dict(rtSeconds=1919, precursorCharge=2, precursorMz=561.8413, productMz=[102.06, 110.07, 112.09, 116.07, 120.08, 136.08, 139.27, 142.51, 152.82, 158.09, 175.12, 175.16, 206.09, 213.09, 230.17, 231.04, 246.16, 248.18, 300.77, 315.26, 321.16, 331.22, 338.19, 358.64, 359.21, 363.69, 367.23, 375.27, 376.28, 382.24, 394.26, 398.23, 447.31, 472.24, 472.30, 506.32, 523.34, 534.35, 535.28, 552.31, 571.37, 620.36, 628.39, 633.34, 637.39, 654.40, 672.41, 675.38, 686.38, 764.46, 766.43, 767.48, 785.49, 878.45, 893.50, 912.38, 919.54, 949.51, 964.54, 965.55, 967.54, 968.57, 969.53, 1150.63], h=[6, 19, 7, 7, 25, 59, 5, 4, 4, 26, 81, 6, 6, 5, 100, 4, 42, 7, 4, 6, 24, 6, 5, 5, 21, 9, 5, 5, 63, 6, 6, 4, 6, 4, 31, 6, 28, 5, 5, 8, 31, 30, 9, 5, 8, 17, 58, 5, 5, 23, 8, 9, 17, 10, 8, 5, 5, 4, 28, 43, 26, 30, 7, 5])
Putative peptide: (+229.16)-ELVTLYR (very strong, 99%)
Elemental formula: C49[13C]4H88N11[15N]O14
Calculated monoisotopic mass: 1121.6647 Da
Matched intensity: 50%
Cleavages seen: 6 of 6
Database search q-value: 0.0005
Organism: Homo sapiens
Ions assigned: 102.06 [immonium E] | 112.09 [immonium R-NH3] | 136.08 [immonium Y] | 158.09 [y1-NH3] | 175.12 [y1] | 230.17 [whole tag] | 321.16 [y2-NH3] | 331.22 [a1] | 338.19 [y2] | 359.21 [b1] | 472.30 [b2] | 535.28 [y4-NH3] | 552.31 [y4] | 571.37 [b3] | 654.40 [b4-H2O] | 672.41 [b4] | 764.46 [y6] | 767.48 [b5-H2O] | 785.49 [b5]

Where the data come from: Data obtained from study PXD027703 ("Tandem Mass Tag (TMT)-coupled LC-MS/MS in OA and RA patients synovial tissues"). Sampled organism(s): Homo sapiens. Experimental condition: run type: fraction series; material: synovial tissue; mixed groups: rheumatoid arthritis pools and osteoarthritis pools; extract: high pH reversed-phase peptide fraction. The proteins were cleaved with trypsin. MS2 spectra: HCD, acquired on Q Exactive.